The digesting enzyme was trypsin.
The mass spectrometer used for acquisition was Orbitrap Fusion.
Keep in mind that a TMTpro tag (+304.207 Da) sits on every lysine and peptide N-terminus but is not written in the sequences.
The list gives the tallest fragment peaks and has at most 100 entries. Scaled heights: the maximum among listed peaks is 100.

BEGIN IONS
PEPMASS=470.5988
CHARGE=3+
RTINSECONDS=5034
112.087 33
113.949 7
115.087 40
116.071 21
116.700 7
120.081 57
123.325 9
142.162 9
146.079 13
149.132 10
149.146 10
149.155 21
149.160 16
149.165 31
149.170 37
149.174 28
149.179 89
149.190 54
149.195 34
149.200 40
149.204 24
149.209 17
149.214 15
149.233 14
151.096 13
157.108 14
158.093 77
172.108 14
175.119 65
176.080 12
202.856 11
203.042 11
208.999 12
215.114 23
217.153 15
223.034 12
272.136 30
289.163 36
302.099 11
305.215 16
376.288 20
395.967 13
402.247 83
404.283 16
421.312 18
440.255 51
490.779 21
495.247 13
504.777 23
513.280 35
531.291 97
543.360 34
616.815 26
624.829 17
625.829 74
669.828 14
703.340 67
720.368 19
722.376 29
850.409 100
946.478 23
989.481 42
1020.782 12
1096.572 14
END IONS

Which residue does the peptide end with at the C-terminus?
R, arginine.

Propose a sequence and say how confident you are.
- VRFGDELGGR: almost certain

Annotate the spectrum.
175.119 (y1); 289.163 (y3); 402.247 (y4); 531.291 (y5); 703.340 (y7); 850.409 (y8); 404.283 (b1); 440.255 (b5++); 504.777 (b6++); 157.108 (y1-H2O); 158.093 (y1-NH3); 215.114 (y2-NH3); 272.136 (y3-NH3); 513.280 (y5-H2O); 989.481 (y9-NH3); 495.247 (y9-NH3++); 543.360 (b2-NH3); 376.288 (a1); 302.099 (internal GDE); 112.087 (immonium R-NH3); 120.081 (immonium F); 305.215 (cleaved tag)

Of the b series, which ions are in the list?
b1, b5 and b6.

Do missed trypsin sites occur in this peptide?
Number missed: 1, directly after R2.

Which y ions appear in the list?
y1, y3, y4, y5, y7 and y8.

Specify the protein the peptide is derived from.
Voltage-dependent N-type calcium channel subunit alpha-1B (Cacna1b, O55017), residues 2 to 11.